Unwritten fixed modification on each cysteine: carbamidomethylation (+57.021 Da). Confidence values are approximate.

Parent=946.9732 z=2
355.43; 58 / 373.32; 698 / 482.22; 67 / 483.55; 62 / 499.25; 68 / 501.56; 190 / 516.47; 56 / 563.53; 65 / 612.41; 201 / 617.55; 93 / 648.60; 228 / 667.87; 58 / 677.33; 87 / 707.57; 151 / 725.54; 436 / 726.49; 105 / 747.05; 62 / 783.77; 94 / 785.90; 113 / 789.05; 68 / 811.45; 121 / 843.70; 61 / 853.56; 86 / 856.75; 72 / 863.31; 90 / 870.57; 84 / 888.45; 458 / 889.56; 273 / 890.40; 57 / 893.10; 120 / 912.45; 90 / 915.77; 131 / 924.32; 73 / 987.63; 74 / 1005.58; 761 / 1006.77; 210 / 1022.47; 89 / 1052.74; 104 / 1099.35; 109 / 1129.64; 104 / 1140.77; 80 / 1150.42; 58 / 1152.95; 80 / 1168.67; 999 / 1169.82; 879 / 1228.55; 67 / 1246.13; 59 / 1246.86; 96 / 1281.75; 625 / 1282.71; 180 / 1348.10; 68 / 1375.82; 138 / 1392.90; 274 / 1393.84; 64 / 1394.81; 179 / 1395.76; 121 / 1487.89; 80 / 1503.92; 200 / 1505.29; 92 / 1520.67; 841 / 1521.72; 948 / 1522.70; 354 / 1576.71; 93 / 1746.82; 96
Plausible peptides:
#1 N(deam)GVVQLIYN(deam)NQFQPEK: 80%
#2 N(deam)GVVQLIYNN(deam)QFQPEK: 10%
#3 N(deam)GVVQLIYNNQ(deam)FQPEK: 5%
The fragments leave the site open.
Protein match: Peroxiredoxin Q, chloroplastic (PRXQ, Q9LU86)
Location: 189-204
Observed mass: 1891.932 Da
Annotation under the best match: 355.43 (y3-18), 373.32 (y3), 482.22 (b5-17), 499.25 (b5), 501.56 (y4), 612.41 (b6), 648.60 (y5), 707.57 (b7-18), 725.54 (b7), 726.49 (b7 iso1), 811.45 (y13^2), 870.57 (b8-18), 888.45 (b8), 889.56 (b8 iso1), 987.63 (y8-18), 1005.58 (y8), 1006.77 (y8 iso1), 1168.67 (y9), 1169.82 (y9 iso1), 1228.55 (b11-17), 1281.75 (y10), 1282.71 (y10 iso1), 1375.82 (b12-17), 1392.90 (b12), 1393.84 (b12 iso1), 1394.81 (y11), 1395.76 (y11 iso1), 1520.67 (b13), 1521.72 (b13 iso1), 1746.82 (b15)

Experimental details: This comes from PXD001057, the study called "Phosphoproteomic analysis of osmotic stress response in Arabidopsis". The sample under study is from Arabidopsis thaliana. Seedlings grown in liquid culture 10 d with 14N or 15N nitrogen; mixed 1:1 (treated/control); soluble proteins methanol/chloroform precipitated, trypsin digested, SCX fractionated, TiO2 phosphopeptide enrichment, LC-MS/MS on LTQ Orbitrap. Experimental condition: strain: Columbia-0; genotype: wild type; time: 10 d growth, 5 min treatment; medium: modified Murashige and Skoog liquid medium with 1% sucrose; extract: soluble fraction, phosphopeptides enriched by TiO2; fraction: SCX fraction 6. Measurements were performed with LTQ Orbitrap as the instrument. Fragments were measured at unit resolution, so match them within 0.5 m/z.